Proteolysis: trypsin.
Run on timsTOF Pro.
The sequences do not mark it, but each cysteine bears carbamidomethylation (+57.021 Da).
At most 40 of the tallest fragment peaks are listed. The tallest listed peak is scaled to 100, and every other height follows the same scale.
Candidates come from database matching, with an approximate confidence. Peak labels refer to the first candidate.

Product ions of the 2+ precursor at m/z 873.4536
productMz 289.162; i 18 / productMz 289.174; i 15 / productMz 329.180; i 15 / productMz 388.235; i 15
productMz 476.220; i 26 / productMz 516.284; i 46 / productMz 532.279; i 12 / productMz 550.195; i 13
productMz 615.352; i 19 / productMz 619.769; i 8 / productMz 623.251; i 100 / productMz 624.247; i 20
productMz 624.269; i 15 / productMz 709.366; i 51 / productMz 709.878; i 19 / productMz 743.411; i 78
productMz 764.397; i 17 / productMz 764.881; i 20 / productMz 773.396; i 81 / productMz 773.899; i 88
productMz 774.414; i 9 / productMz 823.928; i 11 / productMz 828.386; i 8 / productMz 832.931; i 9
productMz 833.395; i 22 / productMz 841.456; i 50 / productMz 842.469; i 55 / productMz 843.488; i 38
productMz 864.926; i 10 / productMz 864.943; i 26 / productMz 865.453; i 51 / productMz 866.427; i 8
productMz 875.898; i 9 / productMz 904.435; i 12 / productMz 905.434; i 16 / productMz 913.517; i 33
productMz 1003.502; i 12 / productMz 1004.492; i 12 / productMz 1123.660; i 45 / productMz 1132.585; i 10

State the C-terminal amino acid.
R, that is, arginine.

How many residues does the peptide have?
Peptide length = 15 residues.

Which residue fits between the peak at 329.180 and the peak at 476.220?
Observed 147.040, residue mass 147.035, matched to methionine (M) with oxidation.

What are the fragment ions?
y(2) +NR = 289.162, y(3) +V = 388.235, y(4) +Q = 516.284, y(5) +V = 615.352, y(6) +Q = 743.411, y(7) +V = 842.469, y(8) +A = 913.517, y(10) +PI = 1123.660, y(12)++ +M(ox)M(ox) = 709.366, y(13)++ +Q = 773.396, b(3) +TVQ = 329.180, b(4) +M(ox) = 476.220, b(5) +M(ox) = 623.251, b(7) +PI = 833.395, b(8) +A = 904.435, b(9) +V = 1003.502, y(13)-NH3++ = 764.881, p-CH4SO++ = 841.456, p-NH3++ = 864.943, y(13)++ isotope = 773.899

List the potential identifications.
TVQM(ox)M(ox)PIAVQVQVNR
Confidence: 0.99

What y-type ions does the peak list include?
y2, y3, y4, y5, y6, y7, y8, y10, y12 and y13.

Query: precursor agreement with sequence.
The m/z should be 873.4555 in theory, so the error is -2.2 ppm.

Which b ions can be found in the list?
b3, b4, b5, b7, b8 and b9.

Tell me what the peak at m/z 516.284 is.
m/z 516.284 corresponds to y(4), i.e. the last 4 residues (QVNR), charge 1+.